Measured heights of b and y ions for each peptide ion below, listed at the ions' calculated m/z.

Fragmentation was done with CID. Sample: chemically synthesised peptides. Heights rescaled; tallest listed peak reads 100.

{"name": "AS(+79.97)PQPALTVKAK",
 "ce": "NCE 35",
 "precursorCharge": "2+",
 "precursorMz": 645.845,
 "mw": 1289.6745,
 "peak_list": [[218.150,2.0,"y2"],[346.245,3.0,"y3"],[365.745,21.0,"y7^2"],[445.313,4.0,"y4"],[464.154,9.0,"b4"],[526.827,100.0,"y10^2"],[537.273,19.0,"b10^2"],[546.361,14.0,"y5"],[561.207,3.0,"b5"],[610.326,8.0,"y11^2"],[632.244,1.0,"b6"],[659.445,3.0,"y6"],[730.482,1.0,"y7"],[745.328,3.0,"b7"],[827.535,45.0,"y8"],[945.444,1.0,"b9"],[955.594,4.0,"y9"],[1052.646,1.0,"y10"],[1144.576,1.0,"b11"]]}

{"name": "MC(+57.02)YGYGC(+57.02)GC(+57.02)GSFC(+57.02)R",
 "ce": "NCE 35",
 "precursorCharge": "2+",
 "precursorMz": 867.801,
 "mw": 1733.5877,
 "peak_list": [[292.078,9.0,"b2"],[335.150,7.0,"y2"],[422.165,2.0,"y7^2"],[455.142,8.0,"b3"],[482.218,11.0,"y3"],[502.181,2.0,"y8^2"],[512.163,9.0,"b4"],[569.250,13.0,"y4"],[626.271,26.0,"y5"],[640.734,3.0,"y11^2"],[675.227,15.0,"b5"],[722.266,46.0,"y12^2"],[732.248,5.0,"b6"],[786.302,13.0,"y6"],[802.281,32.0,"y13^2"],[843.324,36.0,"y7"],[892.279,11.0,"b7"],[949.300,4.0,"b8"],[1003.354,24.0,"y8"],[1060.376,100.0,"y9"],[1109.331,6.0,"b9"],[1166.352,5.0,"b10"],[1223.439,22.0,"y10"],[1253.384,6.0,"b11"],[1280.461,55.0,"y11"],[1400.453,5.0,"b12"],[1443.524,41.0,"y12"],[1560.483,6.0,"b13"],[1603.554,2.0,"y13"]]}

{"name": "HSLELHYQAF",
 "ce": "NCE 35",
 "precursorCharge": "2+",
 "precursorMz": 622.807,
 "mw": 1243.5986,
 "peak_list": [[225.098,4.0,"b2"],[290.658,2.0,"b5^2"],[338.182,1.0,"b3"],[359.188,5.0,"b6^2"],[365.182,2.0,"y3"],[440.719,8.0,"b7^2"],[467.225,6.0,"b4"],[504.749,78.0,"b8^2"],[510.761,2.0,"y8^2"],[528.245,7.0,"y4"],[540.267,100.0,"b9^2"],[580.309,5.0,"b5"],[665.304,5.0,"y5"],[717.368,17.0,"b6"],[778.388,5.0,"y6"],[880.431,13.0,"b7"],[907.431,2.0,"y7"],[1008.490,3.0,"b8"],[1020.515,8.0,"y8"],[1107.547,6.0,"y9"]]}

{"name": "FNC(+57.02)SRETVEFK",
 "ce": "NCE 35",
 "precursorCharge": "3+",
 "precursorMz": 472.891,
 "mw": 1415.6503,
 "peak_list": [[147.113,1.0,"y1"],[262.119,19.0,"b2"],[294.181,34.0,"y2"],[333.145,3.0,"b5^2"],[397.666,5.0,"b6^2"],[422.149,5.0,"b3"],[423.224,6.0,"y3"],[448.190,4.0,"b7^2"],[454.745,11.0,"y7^2"],[498.261,23.0,"y8^2"],[522.292,8.0,"y4"],[562.245,15.0,"b9^2"],[578.277,100.0,"y9^2"],[623.340,5.0,"y5"],[635.780,61.0,"b10^2"],[752.383,4.0,"y6"],[994.441,1.0,"b8"]]}

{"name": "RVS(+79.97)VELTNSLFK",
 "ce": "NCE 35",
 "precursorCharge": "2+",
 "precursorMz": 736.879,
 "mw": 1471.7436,
 "peak_list": [[256.177,7.0,"b2"],[294.181,20.0,"y2"],[355.198,2.0,"y6^2"],[382.689,2.0,"b6^2"],[407.265,4.0,"y3"],[411.740,18.0,"y7^2"],[423.175,6.0,"b3"],[433.213,2.0,"b7^2"],[476.261,21.0,"y8^2"],[494.297,16.0,"y4"],[522.244,11.0,"b4"],[525.795,23.0,"y9^2"],[533.750,8.0,"b9^2"],[590.292,11.0,"b10^2"],[608.340,13.0,"y5"],[609.294,28.0,"y10^2"],[651.286,31.0,"b5"],[658.828,15.0,"y11^2"],[663.826,14.0,"b11^2"],[709.388,100.0,"y6"],[764.370,21.0,"b6"],[822.472,21.0,"y7"],[865.418,3.0,"b7"],[951.515,32.0,"y8"],[979.461,6.0,"b8"],[1050.583,30.0,"y9"],[1179.577,4.0,"b10"],[1217.581,11.0,"y10"],[1326.645,12.0,"b11"]]}

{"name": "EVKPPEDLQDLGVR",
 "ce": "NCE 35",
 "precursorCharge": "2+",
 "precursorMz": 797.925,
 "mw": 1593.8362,
 "peak_list": [[444.293,25.0,"y4"],[619.822,100.0,"y11^2"],[683.870,30.6,"y12^2"],[733.404,19.4,"y13^2"],[915.489,5.6,"y8"],[1141.585,8.3,"y10"],[1151.558,8.3,"b10"],[1238.638,77.8,"y11"]]}

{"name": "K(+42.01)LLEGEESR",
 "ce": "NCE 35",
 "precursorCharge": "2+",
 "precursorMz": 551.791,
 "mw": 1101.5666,
 "peak_list": [[175.119,1.0,"y1"],[262.151,14.0,"y2"],[284.197,52.0,"b2"],[391.194,13.0,"y3"],[397.281,64.0,"b3"],[520.236,8.0,"y4"],[526.324,26.0,"b4"],[577.258,83.0,"y5"],[583.345,2.0,"b5"],[706.300,85.0,"y6"],[712.388,5.0,"b6"],[819.384,100.0,"y7"],[841.430,8.0,"b7"],[928.462,2.0,"b8"],[932.468,9.0,"y8"]]}

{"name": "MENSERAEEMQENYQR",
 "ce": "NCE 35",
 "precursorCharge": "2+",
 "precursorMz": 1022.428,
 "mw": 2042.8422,
 "peak_list": [[375.133,1.0,"b3"],[466.241,5.0,"y3"],[538.719,1.0,"b9^2"],[580.284,31.0,"y4"],[591.208,1.0,"b5"],[604.240,2.0,"b10^2"],[668.269,1.0,"b11^2"],[709.326,8.0,"y5"],[727.328,45.0,"y11^2"],[747.309,19.0,"b6"],[791.849,4.0,"y12^2"],[818.346,5.0,"b7"],[835.365,10.0,"y13^2"],[837.385,16.0,"y6"],[871.343,2.0,"b14^2"],[892.387,100.0,"y14^2"],[947.389,38.0,"b8"],[956.908,3.0,"y15^2"],[968.425,62.0,"y7"],[1076.431,44.0,"b9"],[1097.468,44.0,"y8"],[1207.472,13.0,"b10"],[1226.511,18.0,"y9"],[1297.548,36.0,"y10"],[1335.530,15.0,"b11"],[1464.573,37.0,"b12"],[1578.616,8.0,"b13"],[1741.679,6.0,"b14"],[1869.738,16.0,"b15"]]}

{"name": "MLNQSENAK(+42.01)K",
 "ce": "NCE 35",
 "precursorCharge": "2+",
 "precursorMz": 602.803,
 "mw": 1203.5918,
 "peak_list": [[245.132,30.0,"b2"],[316.174,3.0,"y5^2"],[317.218,39.0,"y2"],[359.175,27.0,"b3"],[359.690,4.0,"y6^2"],[388.255,23.0,"y3"],[423.719,5.0,"y7^2"],[480.741,59.0,"y8^2"],[487.233,60.0,"b4"],[502.298,35.0,"y4"],[529.750,13.0,"b9^2"],[537.283,34.0,"y9^2"],[574.265,36.0,"b5"],[631.341,31.0,"y5"],[703.308,17.0,"b6"],[718.373,100.0,"y6"],[817.351,8.0,"b7"],[846.432,33.0,"y7"],[888.388,18.0,"b8"],[960.474,87.0,"y8"],[1058.494,36.0,"b9"],[1073.559,5.0,"y9"]]}

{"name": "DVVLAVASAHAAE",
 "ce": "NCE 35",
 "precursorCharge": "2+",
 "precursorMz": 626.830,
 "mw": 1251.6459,
 "peak_list": [[215.103,4.0,"b2"],[219.098,3.0,"y2"],[290.135,4.0,"y3"],[314.171,9.0,"b3"],[328.654,1.0,"y7^2"],[413.706,2.0,"y9^2"],[427.194,20.0,"y4"],[470.248,5.0,"y10^2"],[482.267,22.0,"b10^2"],[498.231,37.0,"y5"],[517.785,31.0,"b11^2"],[519.783,5.0,"y11^2"],[553.304,100.0,"b12^2"],[569.317,8.0,"y12^2"],[585.263,55.0,"y6"],[597.361,30.0,"b6"],[656.300,88.0,"y7"],[668.398,50.0,"b7"],[755.368,47.0,"y8"],[826.405,22.0,"y9"],[939.489,10.0,"y10"],[963.526,18.0,"b10"],[1034.563,28.0,"b11"],[1038.558,3.0,"y11"],[1105.600,81.0,"b12"]]}

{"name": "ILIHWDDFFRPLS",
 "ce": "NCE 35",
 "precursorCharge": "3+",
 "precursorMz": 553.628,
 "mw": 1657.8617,
 "peak_list": [[219.134,3.6,"y2"],[227.175,9.5,"b2"],[310.182,7.1,"y5^2"],[316.187,4.8,"y3"],[340.259,6.0,"b3"],[383.716,9.5,"y6^2"],[389.716,3.6,"b6^2"],[441.229,28.6,"y7^2"],[447.229,13.1,"b7^2"],[472.288,16.7,"y4"],[477.318,10.7,"b4"],[498.743,81.0,"y8^2"],[520.764,26.2,"b8^2"],[591.783,4.8,"y9^2"],[594.298,9.5,"b9^2"],[619.356,40.5,"y5"],[660.312,8.3,"y10^2"],[663.398,2.4,"b5"],[672.348,23.8,"b10^2"],[716.854,100.0,"y11^2"],[720.875,10.7,"b11^2"],[766.425,7.1,"y6"],[773.396,21.4,"y12^2"],[777.417,75.0,"b12^2"],[778.425,25.0,"b6"],[881.452,3.6,"y7"],[893.452,13.1,"b7"],[1040.520,4.8,"b8"]]}

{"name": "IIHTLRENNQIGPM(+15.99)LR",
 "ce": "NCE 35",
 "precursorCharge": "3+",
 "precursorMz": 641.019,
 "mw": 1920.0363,
 "peak_list": [[227.175,2.9,"b2"],[351.702,2.9,"y6^2"],[364.234,17.1,"b3"],[465.282,5.7,"b4"],[489.280,2.9,"b8^2"],[532.291,14.3,"y4"],[546.301,8.6,"b9^2"],[578.366,5.7,"b5"],[589.313,57.1,"y5"],[610.331,48.6,"b10^2"],[666.873,37.1,"b11^2"],[672.346,14.3,"y11^2"],[695.383,14.3,"b12^2"],[702.397,31.4,"y6"],[728.888,31.4,"y12^2"],[779.412,91.4,"y13^2"],[830.455,5.7,"y7"],[847.941,100.0,"y14^2"]]}

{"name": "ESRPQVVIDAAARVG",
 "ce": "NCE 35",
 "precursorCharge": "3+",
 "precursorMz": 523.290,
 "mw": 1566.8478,
 "peak_list": [[175.108,6.0,"y2"],[187.095,1.0,"b3^2"],[217.082,2.0,"b2"],[272.664,1.0,"y6^2"],[299.651,1.0,"b5^2"],[330.177,3.0,"y7^2"],[331.209,9.0,"y3"],[349.185,3.0,"b6^2"],[386.719,11.0,"y8^2"],[398.719,12.0,"b7^2"],[402.246,22.0,"y4"],[436.253,4.0,"y9^2"],[455.261,20.0,"b8^2"],[470.236,3.0,"b4"],[473.283,27.0,"y5"],[485.788,57.0,"y10^2"],[512.775,10.0,"b9^2"],[544.320,9.0,"y6"],[548.293,28.0,"b10^2"],[583.812,25.0,"b11^2"],[598.294,1.0,"b5"],[619.330,14.0,"b12^2"],[659.347,28.0,"y7"],[676.394,2.0,"y13^2"],[697.363,100.0,"b6"],[719.910,1.0,"y14^2"],[746.915,6.0,"b14^2"],[772.431,9.0,"y8"],[796.431,8.0,"b7"],[871.500,2.0,"y9"],[909.515,1.0,"b8"]]}

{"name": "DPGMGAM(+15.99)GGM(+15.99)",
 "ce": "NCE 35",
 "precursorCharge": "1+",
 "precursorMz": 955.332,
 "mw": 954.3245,
 "peak_list": [[427.132,18.0,"y4"],[498.169,9.0,"y5"],[529.208,10.0,"b6"],[555.190,30.0,"y6"],[676.243,42.0,"b7"],[686.231,10.0,"y7"],[733.264,15.0,"b8"],[743.252,100.0,"y8"],[790.286,45.0,"b9"],[840.305,22.0,"y9"]]}